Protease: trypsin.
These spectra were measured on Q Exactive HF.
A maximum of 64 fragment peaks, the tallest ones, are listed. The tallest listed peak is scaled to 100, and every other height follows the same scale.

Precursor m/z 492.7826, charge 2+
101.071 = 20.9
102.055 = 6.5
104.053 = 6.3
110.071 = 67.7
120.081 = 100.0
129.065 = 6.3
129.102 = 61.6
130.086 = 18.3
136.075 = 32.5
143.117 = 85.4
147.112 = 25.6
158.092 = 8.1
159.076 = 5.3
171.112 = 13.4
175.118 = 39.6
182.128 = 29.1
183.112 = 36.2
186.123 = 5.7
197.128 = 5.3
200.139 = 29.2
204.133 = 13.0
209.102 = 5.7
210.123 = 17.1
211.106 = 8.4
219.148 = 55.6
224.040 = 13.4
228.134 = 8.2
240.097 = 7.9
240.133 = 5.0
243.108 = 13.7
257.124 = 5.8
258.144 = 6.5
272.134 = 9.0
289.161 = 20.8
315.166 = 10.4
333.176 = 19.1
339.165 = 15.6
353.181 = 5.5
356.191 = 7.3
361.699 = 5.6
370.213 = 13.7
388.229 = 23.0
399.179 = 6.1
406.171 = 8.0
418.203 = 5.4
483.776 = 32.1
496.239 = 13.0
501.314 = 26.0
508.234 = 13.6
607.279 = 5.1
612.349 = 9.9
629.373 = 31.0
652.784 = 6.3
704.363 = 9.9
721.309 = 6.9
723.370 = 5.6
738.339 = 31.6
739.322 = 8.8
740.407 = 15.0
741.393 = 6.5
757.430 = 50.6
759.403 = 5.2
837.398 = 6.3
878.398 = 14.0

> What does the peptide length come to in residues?
The peptide is 8 residues long.

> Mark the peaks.
101.071 a(1)+
158.092 y(1)-NH3+
175.118 y(1)+
200.139 a(2)+
210.123 b(2)-H2O+
211.106 b(2)-NH3+
228.134 b(2)+
272.134 y(2)-NH3+
289.161 y(2)+
339.165 b(3)-NH3+
356.191 b(3)+
388.229 y(3)+
483.776 precursor-H2O++
501.314 y(4)+
612.349 y(5)-NH3+
629.373 y(5)+
740.407 y(6)-NH3+
757.430 y(6)+

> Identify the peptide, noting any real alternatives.
QVQQLVNR, very high

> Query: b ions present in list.
b2 and b3.

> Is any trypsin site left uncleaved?
No site was missed.

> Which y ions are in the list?
y1, y2, y3, y4, y5 and y6.

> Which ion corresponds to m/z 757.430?
The peak at m/z 757.430 belongs to y(6)+, i.e. the last 6 residues (QQLVNR), charge 1+.